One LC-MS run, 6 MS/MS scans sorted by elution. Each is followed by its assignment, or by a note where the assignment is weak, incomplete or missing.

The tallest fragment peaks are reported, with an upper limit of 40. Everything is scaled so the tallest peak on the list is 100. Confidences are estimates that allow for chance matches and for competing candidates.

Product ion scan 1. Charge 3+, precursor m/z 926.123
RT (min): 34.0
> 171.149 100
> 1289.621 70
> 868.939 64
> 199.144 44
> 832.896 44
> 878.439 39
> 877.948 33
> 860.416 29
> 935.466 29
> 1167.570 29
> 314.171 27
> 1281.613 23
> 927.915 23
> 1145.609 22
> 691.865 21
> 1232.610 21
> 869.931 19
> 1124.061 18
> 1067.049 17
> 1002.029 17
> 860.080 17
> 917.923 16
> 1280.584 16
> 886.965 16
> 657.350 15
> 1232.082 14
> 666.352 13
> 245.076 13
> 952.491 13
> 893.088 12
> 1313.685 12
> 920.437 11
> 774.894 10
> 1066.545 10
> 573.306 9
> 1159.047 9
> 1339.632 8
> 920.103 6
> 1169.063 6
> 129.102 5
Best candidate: VVDESDETENQEEKAKENLNLSKK (0.90)
Modifications: none
Intensity explained: 51%
Backbone bonds with an ion: 7 of 23
From protein: WD repeat and HMG-box DNA-binding protein 1 (WDHD1, O75717)
Fragment assignments:
129.102  y1-H2O
171.149  a2
199.144  b2
245.076  internal DE
314.171  b3
860.080  y22(3+)
860.416  y22(3+)+i
886.965  y15(2+)
920.103  prec-H2O(3+)
920.437  prec-NH3(3+)
1002.029  y17(2+)
1066.545  y18(2+)
1067.049  y18(2+)+i
1124.061  y19(2+)
1159.047  y20-NH3(2+)
1167.570  y20(2+)
1232.082  y21(2+)
1280.584  y22-H2O(2+)
1289.621  y22(2+)

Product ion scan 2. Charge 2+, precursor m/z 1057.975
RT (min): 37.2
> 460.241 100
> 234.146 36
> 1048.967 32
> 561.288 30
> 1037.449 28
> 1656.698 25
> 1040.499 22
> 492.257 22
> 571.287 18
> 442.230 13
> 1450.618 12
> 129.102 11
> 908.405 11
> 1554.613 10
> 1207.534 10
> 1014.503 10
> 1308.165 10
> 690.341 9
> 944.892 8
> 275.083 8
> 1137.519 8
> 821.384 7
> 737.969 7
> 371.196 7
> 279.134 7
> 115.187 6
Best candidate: KVNC[+57.0215]YGQEVESMETPESK (0.90)
Modifications: carbamidomethylation on C4
Intensity explained: 62%
Backbone bonds with an ion: 6 of 17
From protein: Zinc finger and BTB domain-containing protein 14 (ZBTB14, O43829)
Fragment assignments:
129.102  y1-H2O
234.146  y2
275.083  internal NC[+57.0215]
442.230  y4-H2O
460.241  y4
561.288  y5
690.341  y6
908.405  y8
1037.449  y9
1048.967  prec-H2O(2+)
1207.534  b10

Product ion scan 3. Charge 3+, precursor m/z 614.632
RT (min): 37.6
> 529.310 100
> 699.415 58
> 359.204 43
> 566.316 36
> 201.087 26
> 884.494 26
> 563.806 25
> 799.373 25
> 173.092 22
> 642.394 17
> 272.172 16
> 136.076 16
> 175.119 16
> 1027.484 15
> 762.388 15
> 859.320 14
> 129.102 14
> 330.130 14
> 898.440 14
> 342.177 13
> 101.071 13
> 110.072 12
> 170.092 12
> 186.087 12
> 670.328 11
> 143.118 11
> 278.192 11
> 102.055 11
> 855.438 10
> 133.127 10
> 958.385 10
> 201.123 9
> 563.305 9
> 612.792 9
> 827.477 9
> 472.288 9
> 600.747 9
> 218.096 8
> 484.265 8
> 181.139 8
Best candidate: NMM[+15.9949]NHSQVGQGIGIPSR (0.70); alternatively NM[+15.9949]MNHSQVGQGIGIPSR (0.30)
From protein: CCR4-NOT transcription complex subunit 2 (CNOT2, Q9NZN8)
Fragment assignments under the best match:
101.071  Q immonium
110.072  H immonium
175.119  y1
186.087  internal GQ
218.096  a2
342.177  y3-NH3
359.204  y3
472.288  y4
529.310  y5
600.747  b11(2+)
642.394  y6
699.415  y7
827.477  y8
859.320  b7
884.494  y9
958.385  b8

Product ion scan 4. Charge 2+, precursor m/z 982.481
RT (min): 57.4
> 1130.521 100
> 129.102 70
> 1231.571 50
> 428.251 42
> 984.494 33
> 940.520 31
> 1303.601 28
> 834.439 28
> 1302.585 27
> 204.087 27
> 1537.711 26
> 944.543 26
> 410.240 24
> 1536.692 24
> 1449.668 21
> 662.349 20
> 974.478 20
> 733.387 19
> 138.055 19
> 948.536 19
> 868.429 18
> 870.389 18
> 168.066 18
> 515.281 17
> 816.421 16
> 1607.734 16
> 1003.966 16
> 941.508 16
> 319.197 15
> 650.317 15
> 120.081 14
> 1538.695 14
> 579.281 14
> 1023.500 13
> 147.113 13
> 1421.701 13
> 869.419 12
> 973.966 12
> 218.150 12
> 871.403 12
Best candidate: LDKASFATPYGYAMETAK (0.99)
Modifications: none
Intensity explained: 64%
Backbone bonds with an ion: 13 of 17
From protein: Probable bifunctional dTTP/UTP pyrophosphatase/methyltransferase protein (ASMTL, O95671)
Fragment assignments:
120.081  F immonium
129.102  y1-H2O
147.113  y1
218.150  y2
319.197  y3
410.240  b4-H2O
428.251  b4
515.281  b5
579.281  y5
650.317  y6
662.349  b6
733.387  b7
816.421  b8-H2O
834.439  b8
868.429  y16(2+)
870.389  y8
973.966  prec-NH3(2+)
1130.521  y10
1231.571  y11
1302.585  y12
1449.668  y13
1536.692  y14
1607.734  y15

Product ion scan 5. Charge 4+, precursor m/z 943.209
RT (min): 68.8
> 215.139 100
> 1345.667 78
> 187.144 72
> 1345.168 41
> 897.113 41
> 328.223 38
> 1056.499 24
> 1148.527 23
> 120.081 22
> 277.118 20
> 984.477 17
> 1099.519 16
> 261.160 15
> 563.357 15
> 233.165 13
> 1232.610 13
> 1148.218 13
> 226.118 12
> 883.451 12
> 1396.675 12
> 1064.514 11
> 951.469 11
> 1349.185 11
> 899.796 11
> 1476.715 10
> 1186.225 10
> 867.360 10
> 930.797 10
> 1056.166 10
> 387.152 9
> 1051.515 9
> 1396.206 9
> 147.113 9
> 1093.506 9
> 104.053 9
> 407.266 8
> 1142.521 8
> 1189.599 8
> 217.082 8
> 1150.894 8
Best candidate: TLIFESEC[+57.0215]TPQSQFSIHASSNVNKQEEN[+0.9840]GVFIK (0.80)
Fragment assignments:
120.081  F immonium
147.113  y1
187.144  a2
215.139  b2
217.082  internal ES
226.118  internal PQ
233.165  internal IF-CO
261.160  internal IF
277.118  internal FE
328.223  b3
387.152  internal QEE
407.266  y3
563.357  y5
897.113  y24(3+)
930.797  y25(3+)
951.469  y17(2+)
1056.166  y28(3+)
1056.499  y28(3+)+i
1232.610  y22(2+)
1345.168  y24(2+)
1345.667  y24(2+)+i

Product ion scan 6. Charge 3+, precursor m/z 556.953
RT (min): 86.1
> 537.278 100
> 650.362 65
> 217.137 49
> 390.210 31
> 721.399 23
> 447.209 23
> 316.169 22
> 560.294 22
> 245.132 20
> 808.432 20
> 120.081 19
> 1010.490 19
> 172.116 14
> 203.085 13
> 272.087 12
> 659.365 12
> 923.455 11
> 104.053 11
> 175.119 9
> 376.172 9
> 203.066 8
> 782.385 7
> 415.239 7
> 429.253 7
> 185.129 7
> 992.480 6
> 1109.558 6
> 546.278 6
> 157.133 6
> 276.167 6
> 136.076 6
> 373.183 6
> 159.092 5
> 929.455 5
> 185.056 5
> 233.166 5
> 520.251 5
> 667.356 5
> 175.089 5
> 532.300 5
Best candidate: MIMALVSDSALFNTR (0.99)
Modifications: none
Intensity explained: 90%
Backbone bonds with an ion: 13 of 14
From protein: Cytosolic phospholipase A2 (PLA2G4A, P47712)
Fragment assignments:
104.053  M immonium
120.081  F immonium
157.133  internal AL-CO
175.089  internal MA-CO
175.119  y1
185.056  internal SD-H2O
185.129  internal AL
203.066  internal SD
203.085  internal MA
217.137  a2
245.132  b2
276.167  y2
316.169  internal IMA
373.183  y3-NH3
376.172  b3
390.210  y3
415.239  internal MALV
429.253  internal IMAL
447.209  b4
520.251  y4-NH3
532.300  a5
537.278  y4
546.278  y10-H2O(2+)
560.294  b5
650.362  y5
659.365  b6
721.399  y6
808.432  y7
923.455  y8
992.480  y9-H2O
1010.490  y9
1109.558  y10

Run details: The sample originates from Homo sapiens. Recorded for this sample: extract: whole proteome; method: triplex SILAC (light/medium/heavy), basic reversed-phase fractionation, Q Exactive; silac mix: light DMSO, medium lenalidomide 1 uM, heavy lenalidomide 10 uM; fraction: 09. The peptides come from proteins digested with trypsin. The method of fragmentation was HCD.